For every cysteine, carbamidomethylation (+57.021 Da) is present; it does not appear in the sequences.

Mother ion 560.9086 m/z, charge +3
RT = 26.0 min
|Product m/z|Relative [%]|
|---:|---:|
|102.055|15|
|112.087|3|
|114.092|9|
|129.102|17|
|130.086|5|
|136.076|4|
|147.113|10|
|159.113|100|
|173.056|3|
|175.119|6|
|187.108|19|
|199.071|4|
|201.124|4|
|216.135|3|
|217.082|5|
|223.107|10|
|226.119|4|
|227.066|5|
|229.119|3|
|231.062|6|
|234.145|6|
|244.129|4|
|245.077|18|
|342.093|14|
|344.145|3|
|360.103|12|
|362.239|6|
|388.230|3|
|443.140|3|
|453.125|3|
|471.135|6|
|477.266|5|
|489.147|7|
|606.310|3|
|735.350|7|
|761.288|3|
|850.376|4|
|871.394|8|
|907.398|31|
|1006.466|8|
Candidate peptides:
1. SVEDDEVGDEEDKSK [0.99]
Modifications: none | Bonds covered: 10 of 14 | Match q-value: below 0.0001 | Protein's organism: Homo sapiens | Precursor neutral mass: 1679.704 Da
Labelled peaks:
  147.113 y1+
  234.145 y2+
  362.239 y3+
  477.266 y4+
  606.310 y5+
  735.350 y6+
  850.376 y7+
  907.398 y8+
  1006.466 y9+
  187.108 b2+
  129.102 y1-H2O+
  130.086 y1-NH3+
  216.135 y2-H2O+
  159.113 a2+
  173.056 int GD
  201.124 int VE-CO
  217.082 int ED-CO
  227.066 int ED-H2O
  229.119 int VE
  231.062 int DD
  244.129 int DK
  245.077 int ED
  342.093 int EDD-H2O
  344.145 int VED
  360.103 int EDD
  489.147 int EDDE
  102.055 Imm-E

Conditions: Derived from Homo sapiens. Experimental condition: strain: VCaP; material: prostate cancer cell line. Cleavage enzyme: trypsin. The fragmentation method was HCD, and the measurements were made on Q Exactive Plus.